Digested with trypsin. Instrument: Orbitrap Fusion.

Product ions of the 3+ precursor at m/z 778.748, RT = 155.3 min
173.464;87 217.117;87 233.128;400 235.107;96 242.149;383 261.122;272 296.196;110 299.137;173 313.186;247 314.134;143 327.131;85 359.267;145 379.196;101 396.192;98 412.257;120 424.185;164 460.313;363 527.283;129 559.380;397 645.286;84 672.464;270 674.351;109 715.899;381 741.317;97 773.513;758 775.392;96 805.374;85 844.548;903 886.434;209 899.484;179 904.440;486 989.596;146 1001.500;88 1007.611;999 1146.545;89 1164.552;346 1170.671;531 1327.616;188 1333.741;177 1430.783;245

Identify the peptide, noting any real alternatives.
LQAVDFTEPYYYATIVTLVK 99%

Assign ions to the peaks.
233.128 -> PY-CO internal, 235.107 -> YA internal, 242.149 -> b2, 261.122 -> PY internal, 299.137 -> YY-CO internal, 313.186 -> b3, 327.131 -> YY internal, 359.267 -> y3, 412.257 -> b4, 424.185 -> PYY internal, 460.313 -> y4, 527.283 -> b5, 559.380 -> y5, 672.464 -> y6, 674.351 -> b6, 715.899 -> y12^2, 773.513 -> y7, 775.392 -> b7, 844.548 -> y8, 886.434 -> b8-H2O, 904.440 -> b8, 989.596 -> y9-H2O, 1001.500 -> b9, 1007.611 -> y9, 1146.545 -> b10-H2O, 1164.552 -> b10, 1170.671 -> y10, 1327.616 -> b11, 1333.741 -> y11, 1430.783 -> y12

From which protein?
Lysine transport system substrate-binding protein (ABID13_003841, A0A3E2VQ87, Enterocloster citroniae), residues 146 to 165; it is shared, with other genes numbering 1.

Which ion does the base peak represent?
You are looking at y9 at m/z 1007.611, which corresponds to the last 9 residues (YATIVTLVK), charge 1+.

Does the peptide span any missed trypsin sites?
None were missed.

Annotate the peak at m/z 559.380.
At m/z 559.380 the ion is y5, which denotes the last 5 residues (VTLVK), charge 1+.